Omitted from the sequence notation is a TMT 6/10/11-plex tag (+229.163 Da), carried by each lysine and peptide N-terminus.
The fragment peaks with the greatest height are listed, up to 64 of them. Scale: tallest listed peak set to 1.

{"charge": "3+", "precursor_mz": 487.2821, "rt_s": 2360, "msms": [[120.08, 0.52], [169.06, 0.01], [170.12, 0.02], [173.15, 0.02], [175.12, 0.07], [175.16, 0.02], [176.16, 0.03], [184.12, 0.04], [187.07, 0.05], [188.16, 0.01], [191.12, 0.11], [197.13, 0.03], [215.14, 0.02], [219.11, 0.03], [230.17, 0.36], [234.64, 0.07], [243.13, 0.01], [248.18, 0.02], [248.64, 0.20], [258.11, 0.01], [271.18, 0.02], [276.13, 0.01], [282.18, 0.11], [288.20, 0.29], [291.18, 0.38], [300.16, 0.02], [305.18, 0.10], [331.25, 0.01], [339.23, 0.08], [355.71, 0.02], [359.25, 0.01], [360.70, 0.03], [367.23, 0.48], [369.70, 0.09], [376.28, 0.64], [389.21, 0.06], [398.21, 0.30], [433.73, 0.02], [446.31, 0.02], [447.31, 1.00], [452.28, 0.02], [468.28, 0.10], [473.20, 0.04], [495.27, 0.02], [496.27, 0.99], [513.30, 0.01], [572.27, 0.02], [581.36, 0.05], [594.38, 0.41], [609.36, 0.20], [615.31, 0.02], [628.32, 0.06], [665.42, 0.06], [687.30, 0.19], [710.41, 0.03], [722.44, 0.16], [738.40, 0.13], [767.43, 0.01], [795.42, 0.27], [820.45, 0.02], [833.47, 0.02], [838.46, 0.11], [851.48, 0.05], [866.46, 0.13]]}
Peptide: HEIEGAFAK
Conf.: firm, 99%
Lower-ranked matches: none
Chemical formula: C61[13C]8H108N14[15N]2O18; Calculated mass: 1458.8237 Da; Share of listed intensity explained: 82%; Bond coverage: 8 of 8; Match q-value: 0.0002
Annotated peaks: 447.31 is y2 | 496.27 is b2 | 376.28 is y1 | 120.08 is imm(F) | 367.23 is b1 | 594.38 is y3 | 230.17 is intact tag | 398.21 is b5++ | 795.42 is b5 | 609.36 is b3 | 248.64 is b2++ | 722.44 is y5 | 866.46 is b6 | 738.40 is b4 | 838.46 is a6 | 191.12 is internal-AF-CO | 468.28 is a2 | 305.18 is b3++ | 369.70 is b4++ | 339.23 is a1 | 665.42 is y4 | 389.21 is b5-H2O++ | 581.36 is a3 | 187.07 is internal-EG | 851.48 is y6 | 184.12 is b1++ | 219.11 is internal-AF | 710.41 is a4 | 360.70 is b4-H2O++ | 833.47 is y6-H2O | 300.16 is internal-IEG | 215.14 is internal-EI-CO | 433.73 is b6++ | 359.25 is y1-NH3 | 258.11 is internal-EGA | 767.43 is a5 | 243.13 is internal-EI | 276.13 is internal-GAF | 169.06 is internal-EG-H2O

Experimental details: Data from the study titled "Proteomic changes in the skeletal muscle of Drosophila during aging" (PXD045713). The sample under study is from Drosophila melanogaster. The sample: run type: fraction series; strain: w1118; material: thorax (skeletal muscle), male; mixed conditions: age 1 week and 8 weeks; fraction: 15. The peptides result from digestion with trypsin. Run on Orbitrap Fusion, fragmented with HCD.